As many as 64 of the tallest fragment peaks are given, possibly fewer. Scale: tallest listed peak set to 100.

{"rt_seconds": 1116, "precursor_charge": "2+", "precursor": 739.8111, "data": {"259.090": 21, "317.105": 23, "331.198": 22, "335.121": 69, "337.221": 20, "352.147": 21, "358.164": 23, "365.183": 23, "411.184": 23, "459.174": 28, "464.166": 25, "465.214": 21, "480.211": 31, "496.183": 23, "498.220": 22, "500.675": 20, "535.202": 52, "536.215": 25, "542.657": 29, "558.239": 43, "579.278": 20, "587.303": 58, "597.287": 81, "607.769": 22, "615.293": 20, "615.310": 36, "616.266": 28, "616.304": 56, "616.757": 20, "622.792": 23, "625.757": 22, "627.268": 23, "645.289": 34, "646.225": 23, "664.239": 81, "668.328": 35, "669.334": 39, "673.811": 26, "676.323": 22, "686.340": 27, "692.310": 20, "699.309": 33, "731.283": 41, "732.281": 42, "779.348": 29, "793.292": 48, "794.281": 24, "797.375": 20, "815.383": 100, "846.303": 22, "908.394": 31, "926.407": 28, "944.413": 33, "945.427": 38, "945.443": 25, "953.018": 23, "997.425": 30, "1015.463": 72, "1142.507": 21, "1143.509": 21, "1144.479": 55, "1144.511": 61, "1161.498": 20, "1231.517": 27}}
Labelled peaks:
y4	335.121
y5	464.166
y6	535.202
y7	664.239
y8	793.292
b5	615.293
b6	686.340
b7	815.383
b8	944.413
b9	1015.463
b10	1144.511
b11	1231.517
b11++	616.266
y4-H2O	317.105
y7-H2O	646.225
y9-H2O	846.303
b4-H2O	498.220
b5-H2O	597.287
b6-H2O	668.328
b7-H2O	797.375
b8-H2O	926.407
b11-NH3++	607.769
a5	587.303
parent-NH3++	731.283
internal EEV	358.164
internal EEAQ[+0.9840]	459.174
Top candidate: EKEEVAEEAQ[+0.9840]SGGD (99%)
Calculated monoisotopic mass: 1477.6056 Da; Protein match: Gamma-synuclein (SNCG, O76070); Protein positions: 114-127; Organism: Homo sapiens; Residues the ladder does not order: E1-V5, G12-D14

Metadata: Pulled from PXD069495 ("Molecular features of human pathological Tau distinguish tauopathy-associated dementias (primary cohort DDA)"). Sampled organism(s): Homo sapiens. Conditions of this sample: material: cerebral cortex; clinical group: chronic traumatic encephalopathy; extract: sarkosyl-insoluble fraction. The digestion used trypsin. Measured on timsTOF Pro.